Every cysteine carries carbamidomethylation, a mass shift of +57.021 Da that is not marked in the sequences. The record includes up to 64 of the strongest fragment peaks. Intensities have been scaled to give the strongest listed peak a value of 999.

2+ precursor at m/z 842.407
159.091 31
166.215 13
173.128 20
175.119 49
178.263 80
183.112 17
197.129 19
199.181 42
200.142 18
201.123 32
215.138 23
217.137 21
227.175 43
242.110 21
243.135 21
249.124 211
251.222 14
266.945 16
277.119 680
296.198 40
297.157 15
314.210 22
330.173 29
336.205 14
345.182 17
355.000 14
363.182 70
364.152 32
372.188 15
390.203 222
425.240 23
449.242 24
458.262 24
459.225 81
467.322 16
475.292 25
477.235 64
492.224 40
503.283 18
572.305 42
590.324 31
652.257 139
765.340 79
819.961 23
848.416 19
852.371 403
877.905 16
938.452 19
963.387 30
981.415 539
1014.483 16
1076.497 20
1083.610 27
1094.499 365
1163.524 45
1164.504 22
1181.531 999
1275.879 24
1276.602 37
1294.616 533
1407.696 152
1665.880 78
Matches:
1. FEILSLESLCEGMR | almost certain, 99%
Mods: only the fixed ones
Bonds covered: 11 of 13
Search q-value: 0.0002
Source protein: Protein RRP5 homolog (Pdcd11, Q6NS46)
Position in protein: 72-85
Measured neutral mass: 1682.799 Da
Annotation:
159.091 31 n/a
166.215 13 n/a
173.128 20 LS-CO internal
175.119 49 y1
178.263 80 n/a
183.112 17 LS-H2O internal
197.129 19 n/a
199.181 42 IL-CO internal
200.142 18 n/a
201.123 32 LS internal
215.138 23 EI-CO internal
217.137 21 n/a
227.175 43 IL internal
242.110 21 n/a
243.135 21 EI internal
249.124 211 a2
251.222 14 n/a
266.945 16 n/a
277.119 680 b2
296.198 40 ILS-H2O internal
297.157 15 n/a
314.210 22 ILS internal
330.173 29 n/a
336.205 14 n/a
345.182 17 n/a
355.000 14 n/a
363.182 70 y3
364.152 32 n/a
372.188 15 n/a
390.203 222 b3
425.240 23 n/a
449.242 24 n/a
458.262 24 n/a
459.225 81 n/a
467.322 16 n/a
475.292 25 a4
477.235 64 n/a
492.224 40 y4
503.283 18 b4
572.305 42 b5-H2O
590.324 31 b5
652.257 139 y5
765.340 79 y6
819.961 23 n/a
848.416 19 n/a
852.371 403 y7
877.905 16 n/a
938.452 19 n/a
963.387 30 n/a
981.415 539 y8
1014.483 16 n/a
1076.497 20 y9-H2O
1083.610 27 n/a
1094.499 365 y9
1163.524 45 y10-H2O
1164.504 22 y10-NH3
1181.531 999 y10
1275.879 24 n/a
1276.602 37 y11-H2O
1294.616 533 y11
1407.696 152 y12
1665.880 78 n/a

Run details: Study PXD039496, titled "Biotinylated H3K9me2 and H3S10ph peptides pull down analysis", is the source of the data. The material is from Mus musculus. The sample: strain: EGFP-SSC cell line; material: spermatogonial stem cell lysate; time: 48 h differentiation co-culture; extract: biotin-streptavidin peptide pull-down, on-bead digest. The protease here was trypsin. Mass spectrometer: Orbitrap Fusion Lumos. Peaks come from MaxQuant's processed lists, in which most multiply charged fragments are given as 1+.